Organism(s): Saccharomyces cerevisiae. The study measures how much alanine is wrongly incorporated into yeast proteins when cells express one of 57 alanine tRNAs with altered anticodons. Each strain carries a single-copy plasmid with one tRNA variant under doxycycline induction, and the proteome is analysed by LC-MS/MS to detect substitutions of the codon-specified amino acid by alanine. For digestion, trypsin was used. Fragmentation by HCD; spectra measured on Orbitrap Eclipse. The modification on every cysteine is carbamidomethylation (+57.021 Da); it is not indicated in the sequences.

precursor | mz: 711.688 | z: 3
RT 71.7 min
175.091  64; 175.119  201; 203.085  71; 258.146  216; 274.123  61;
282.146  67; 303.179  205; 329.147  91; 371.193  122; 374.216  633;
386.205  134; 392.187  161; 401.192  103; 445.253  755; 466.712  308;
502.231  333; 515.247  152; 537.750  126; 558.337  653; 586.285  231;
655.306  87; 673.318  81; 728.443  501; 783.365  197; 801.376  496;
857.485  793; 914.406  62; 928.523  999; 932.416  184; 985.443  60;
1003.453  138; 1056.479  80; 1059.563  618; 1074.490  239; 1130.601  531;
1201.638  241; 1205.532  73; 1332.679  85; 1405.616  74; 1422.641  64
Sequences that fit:
1. SK[Acetyl]QEASQMAAMAEK[Acetyl]LAAQR [0.45]
2. [Acetyl]-SKQEASQMAAMAEK[Acetyl]LAAQR [0.05]
3. something unlisted [0.50]
These differ only in where the modification sits.
Measured neutral mass: 2132.042 Da
Annotated peaks, taking the likeliest candidate:
175.091  internal MA-CO
175.119  y(1)
203.085  internal MA
258.146  b(2)
274.123  internal MAA
303.179  y(2)
329.147  internal QEA
371.193  internal AEK[Acetyl]
374.216  y(3)
386.205  b(3)
392.187  b(7)-H2O 2+
401.192  b(7) 2+
445.253  y(4)
466.712  b(8) 2+
502.231  b(9) 2+
515.247  b(4)
537.750  b(10) 2+
558.337  y(5)
586.285  b(5)
655.306  b(6)-H2O
673.318  b(6)
728.443  y(6)
783.365  b(7)-H2O
801.376  b(7)
857.485  y(7)
914.406  b(8)-H2O
928.523  y(8)
932.416  b(8)
985.443  b(9)-H2O
1003.453  b(9)
1056.479  b(10)-H2O
1059.563  y(9)
1074.490  b(10)
1130.601  y(10)
1201.638  y(11)
1205.532  b(11)
1332.679  y(12)
1405.616  b(13)